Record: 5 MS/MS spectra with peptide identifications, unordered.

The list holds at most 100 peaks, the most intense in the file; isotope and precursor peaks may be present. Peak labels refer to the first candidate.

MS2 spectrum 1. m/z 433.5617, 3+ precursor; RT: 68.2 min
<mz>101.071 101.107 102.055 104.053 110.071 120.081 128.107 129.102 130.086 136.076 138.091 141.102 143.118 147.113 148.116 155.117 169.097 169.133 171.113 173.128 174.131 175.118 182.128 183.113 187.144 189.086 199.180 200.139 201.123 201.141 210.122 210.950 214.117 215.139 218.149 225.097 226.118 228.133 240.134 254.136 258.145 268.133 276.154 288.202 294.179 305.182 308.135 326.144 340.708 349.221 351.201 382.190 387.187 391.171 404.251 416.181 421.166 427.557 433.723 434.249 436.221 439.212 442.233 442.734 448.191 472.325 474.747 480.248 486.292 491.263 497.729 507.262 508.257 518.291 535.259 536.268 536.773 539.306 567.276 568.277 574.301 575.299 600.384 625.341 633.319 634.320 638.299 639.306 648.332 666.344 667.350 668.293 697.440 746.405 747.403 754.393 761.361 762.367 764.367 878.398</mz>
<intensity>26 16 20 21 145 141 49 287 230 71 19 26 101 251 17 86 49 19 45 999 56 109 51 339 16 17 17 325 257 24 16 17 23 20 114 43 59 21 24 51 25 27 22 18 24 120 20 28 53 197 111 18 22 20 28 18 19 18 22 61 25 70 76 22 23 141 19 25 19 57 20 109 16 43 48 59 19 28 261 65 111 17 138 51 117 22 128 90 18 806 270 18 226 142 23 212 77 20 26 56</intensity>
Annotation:
147.113 y1+ +K
218.149 y2+ +A
305.182 y3+ +S
404.251 y4+ +V
518.291 y5+ +N
633.319 y6+ +D
746.405 y7+ +L
442.233 y8++ +H
536.268 y10++ +TS
228.133 b2+ +QV
129.102 y1-H2O+
130.086 y1-NH3+
201.123 y2-NH3+
210.122 b2-H2O+
535.259 b5-H2O+
268.133 b5-H2O++
382.190 b7-H2O++
878.398 b8-NH3+
439.212 b8-H2O++
101.071 a1+
200.139 a2+
427.557 p-H2O+++
240.134 internal VSA-H2O
258.145 internal VSA
308.135 internal TSH-H2O
326.144 internal TSH
101.107 immonium K
110.071 immonium H
148.116 y1+ iso1
201.141 a2+ iso1
442.734 y8++ iso1
536.773 y10++ iso1
634.320 y6+ iso1
747.403 y7+ iso1
Peptide call: QVTSHLDNVSAK
How sure: 0.99
Could also be: n/a

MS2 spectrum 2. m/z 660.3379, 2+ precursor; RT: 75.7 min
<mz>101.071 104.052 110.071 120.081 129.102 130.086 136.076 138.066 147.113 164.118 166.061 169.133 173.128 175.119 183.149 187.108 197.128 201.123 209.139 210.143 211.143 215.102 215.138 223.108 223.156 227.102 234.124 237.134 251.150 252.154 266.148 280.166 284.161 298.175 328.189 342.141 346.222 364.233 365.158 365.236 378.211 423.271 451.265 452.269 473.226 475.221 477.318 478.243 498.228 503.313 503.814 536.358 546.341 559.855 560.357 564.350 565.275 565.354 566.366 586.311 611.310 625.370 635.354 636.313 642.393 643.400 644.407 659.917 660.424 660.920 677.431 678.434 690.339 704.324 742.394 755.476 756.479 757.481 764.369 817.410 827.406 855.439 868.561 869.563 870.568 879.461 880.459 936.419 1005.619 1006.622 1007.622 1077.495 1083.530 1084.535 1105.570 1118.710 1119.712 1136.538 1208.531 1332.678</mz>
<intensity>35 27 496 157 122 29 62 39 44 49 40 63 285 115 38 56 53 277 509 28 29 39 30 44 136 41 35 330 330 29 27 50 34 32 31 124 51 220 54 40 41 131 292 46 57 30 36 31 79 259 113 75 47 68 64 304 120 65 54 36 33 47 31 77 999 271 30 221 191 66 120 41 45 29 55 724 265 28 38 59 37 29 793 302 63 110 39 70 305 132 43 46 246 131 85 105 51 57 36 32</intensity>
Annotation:
342.141 y3+ +HGE
498.228 y5+ +GV
611.310 y6+ +I
855.439 y8+ +ML
1083.530 y10+ +PM
237.134 b2+ +HV
879.461 b8+
209.139 a2+
104.052 immonium M
110.071 immonium H
210.143 a2+ iso1
880.459 b8+ iso1
1084.535 y10+ iso1
Peptide call: HVPMMLIGVHGE
How sure: 0.90
Could also be: n/a

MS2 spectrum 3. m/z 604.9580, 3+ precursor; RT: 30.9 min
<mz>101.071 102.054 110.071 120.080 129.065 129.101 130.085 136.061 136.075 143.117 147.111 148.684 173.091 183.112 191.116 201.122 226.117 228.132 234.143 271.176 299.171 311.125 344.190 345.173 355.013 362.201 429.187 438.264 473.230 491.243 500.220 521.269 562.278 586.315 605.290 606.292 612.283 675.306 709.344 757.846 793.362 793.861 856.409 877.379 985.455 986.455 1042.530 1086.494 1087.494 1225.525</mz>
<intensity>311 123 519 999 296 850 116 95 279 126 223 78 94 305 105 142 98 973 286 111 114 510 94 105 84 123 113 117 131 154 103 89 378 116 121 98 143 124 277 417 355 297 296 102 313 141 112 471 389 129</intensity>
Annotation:
147.111 y1+ +K
234.143 y2+ +S
362.201 y3+ +Q
491.243 y4+ +E
562.278 y5+ +A
709.344 y6+ +F
856.409 y7+ +F
985.455 y8+ +E
1086.494 y9+ +T
612.283 y10++ +H
757.846 y13++ +FSG
793.362 y14++ +A
129.065 b2+ +AG
228.132 b3+ +V
299.171 b4+ +A
129.101 y1-H2O+
130.085 y1-NH3+
344.190 y3-H2O+
345.173 y3-NH3+
173.091 y3-NH3++
473.230 y4-H2O+
675.306 y12-H2O++
101.071 a2+
271.176 a4+
429.187 internal FSGH
102.054 immonium E
110.071 immonium H
120.080 immonium F
793.861 y14++ iso1
986.455 y8+ iso1
1087.494 y9+ iso1
Peptide call: AGVAFSGHTEFFAEQSK
How sure: 0.99
Could also be: n/a

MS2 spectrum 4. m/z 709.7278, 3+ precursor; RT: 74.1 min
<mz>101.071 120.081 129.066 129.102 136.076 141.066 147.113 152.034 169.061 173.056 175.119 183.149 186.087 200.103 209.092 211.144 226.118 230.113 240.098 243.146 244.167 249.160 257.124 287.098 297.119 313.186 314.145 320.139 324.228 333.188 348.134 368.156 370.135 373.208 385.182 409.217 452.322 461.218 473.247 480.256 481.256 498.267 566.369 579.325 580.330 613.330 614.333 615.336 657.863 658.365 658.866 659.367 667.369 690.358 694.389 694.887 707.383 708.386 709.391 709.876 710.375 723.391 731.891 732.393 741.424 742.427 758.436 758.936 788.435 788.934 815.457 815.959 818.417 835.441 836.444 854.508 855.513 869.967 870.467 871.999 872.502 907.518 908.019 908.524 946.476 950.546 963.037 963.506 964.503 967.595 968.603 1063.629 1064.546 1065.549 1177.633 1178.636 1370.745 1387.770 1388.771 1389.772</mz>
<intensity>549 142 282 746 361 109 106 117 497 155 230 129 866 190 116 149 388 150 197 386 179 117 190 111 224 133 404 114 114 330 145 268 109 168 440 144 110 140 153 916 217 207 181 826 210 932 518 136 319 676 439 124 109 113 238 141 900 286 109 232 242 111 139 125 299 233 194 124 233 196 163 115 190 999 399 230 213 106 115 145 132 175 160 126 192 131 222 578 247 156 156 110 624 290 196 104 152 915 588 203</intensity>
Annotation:
175.119 y1+ +R
333.188 y3+ +SA
480.256 y4+ +F
579.325 y5+ +V
707.383 y6+ +Q
835.441 y7+ +Q
963.506 y8+ +Q
1064.546 y9+ +T
1177.633 y10+ +L
1387.770 y12+ +PL
694.389 y12++
758.436 y13++ +K
815.457 y14++ +N
871.999 y15++ +I
907.518 y16++ +A
186.087 b2+ +GQ
314.145 b3+ +Q
385.182 b4+ +A
498.267 b5+ +I
950.546 b9+
1063.629 b10+ +L
690.358 y6-NH3+
818.417 y7-NH3+
409.217 y7-H2O++
946.476 y8-NH3+
473.247 y8-H2O++
1370.745 y12-NH3+
963.037 y17-NH3++
169.061 b2-NH3+
297.119 b3-NH3+
368.156 b4-NH3+
183.149 internal PL-CO
200.103 internal QA
211.144 internal PL
230.113 internal TQ
243.146 internal NK
257.124 internal QQ
313.186 internal QAI
324.228 internal PLL
452.322 internal KPLL
101.071 immonium Q
120.081 immonium F
481.256 y4+ iso1
580.330 y5+ iso1
694.887 y12++ iso1
708.386 y6+ iso1
709.391 y6+ iso2
758.936 y13++ iso1
815.959 y14++ iso1
836.444 y7+ iso1
872.502 y15++ iso1
908.019 y16++ iso1
908.524 y16++ iso2
964.503 y8+ iso1
1065.549 y9+ iso1
1178.636 y10+ iso1
1388.771 y12+ iso1
1389.772 y12+ iso2
Peptide call: GQQAINKPLLTQQQVFSAR
How sure: 0.99
Could also be: n/a

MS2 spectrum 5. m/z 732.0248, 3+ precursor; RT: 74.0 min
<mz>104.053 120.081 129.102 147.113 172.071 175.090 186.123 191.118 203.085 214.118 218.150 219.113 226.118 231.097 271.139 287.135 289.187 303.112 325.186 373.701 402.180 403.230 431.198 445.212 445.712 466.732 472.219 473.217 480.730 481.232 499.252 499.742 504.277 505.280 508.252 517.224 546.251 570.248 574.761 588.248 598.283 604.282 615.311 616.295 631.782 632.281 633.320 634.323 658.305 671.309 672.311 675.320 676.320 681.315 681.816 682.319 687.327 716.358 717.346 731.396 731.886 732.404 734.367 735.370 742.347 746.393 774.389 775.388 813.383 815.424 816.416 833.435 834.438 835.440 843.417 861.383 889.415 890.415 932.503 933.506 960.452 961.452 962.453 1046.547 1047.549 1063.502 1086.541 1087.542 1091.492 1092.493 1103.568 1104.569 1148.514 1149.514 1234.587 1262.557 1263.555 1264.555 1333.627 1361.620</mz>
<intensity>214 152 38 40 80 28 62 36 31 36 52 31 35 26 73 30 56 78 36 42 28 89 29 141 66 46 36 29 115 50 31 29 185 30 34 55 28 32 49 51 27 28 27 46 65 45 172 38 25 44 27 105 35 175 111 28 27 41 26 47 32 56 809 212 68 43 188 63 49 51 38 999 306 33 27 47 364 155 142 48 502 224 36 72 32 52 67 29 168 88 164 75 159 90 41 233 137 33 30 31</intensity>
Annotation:
147.113 y1+ +K
218.150 y2+ +A
289.187 y3+ +A
403.230 y4+ +N
504.277 y5+ +T
633.320 y6+ +E
734.367 y7+ +T
833.435 y8+ +V
932.503 y9+ +V
1046.547 y10+ +N
1103.568 y11+ +G
219.113 b2+ +FA
604.282 b5+ +DRN
675.320 b6+ +A
774.389 b7+ +V
889.415 b8+ +D
445.212 b8++
960.452 b9+ +A
480.730 b9++
1091.492 b10+ +M
546.251 b10++
1148.514 b11+ +G
574.761 b11++
1262.557 b12+ +N
631.782 b12++
1361.620 b13+ +V
681.315 b13++
129.102 y1-H2O+
615.311 y6-H2O+
616.295 y6-NH3+
716.358 y7-H2O+
717.346 y7-NH3+
815.424 y8-H2O+
816.416 y8-NH3+
1086.541 y11-NH3+
472.219 b9-NH3++
191.118 a2+
746.393 a7+
1063.502 a10+
1333.627 a13+
172.071 internal GN
175.090 internal AM-CO
186.123 internal NV-CO
203.085 internal AM
214.118 internal NV
231.097 internal TE
271.139 internal GNV
287.135 internal TNA
303.112 internal MGN
402.180 internal MGNV
104.053 immonium M
120.081 immonium F
445.712 b8++ iso1
481.232 b9++ iso1
505.280 y5+ iso1
632.281 b12++ iso1
634.323 y6+ iso1
676.320 b6+ iso1
681.816 b13++ iso1
682.319 b13++ iso2
735.370 y7+ iso1
775.388 b7+ iso1
834.438 y8+ iso1
835.440 y8+ iso2
890.415 b8+ iso1
933.506 y9+ iso1
961.452 b9+ iso1
962.453 b9+ iso2
1047.549 y10+ iso1
1087.542 y11-NH3+ iso1
1092.493 b10+ iso1
1104.569 y11+ iso1
1149.514 b11+ iso1
1263.555 b12+ iso1
1264.555 b12+ iso2
Peptide call: FADRNAVDAMGNVVTETNAAK
How sure: 0.99
Could also be: n/a

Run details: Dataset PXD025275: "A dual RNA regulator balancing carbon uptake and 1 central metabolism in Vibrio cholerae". Taxonomy: Vibrio cholerae O1 biovar El Tor str. N16961. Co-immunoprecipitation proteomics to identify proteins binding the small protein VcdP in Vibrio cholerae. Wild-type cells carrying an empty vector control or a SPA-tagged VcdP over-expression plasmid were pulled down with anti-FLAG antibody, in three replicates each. Sample conditions: material: cell lysate immunoprecipitate; genotype: wild type with empty vector control; treatment: anti-FLAG pull-down; medium: LB; time: mid-log phase. Cleavage enzyme: trypsin. Fragmentation by HCD; spectra measured on Q Exactive Plus.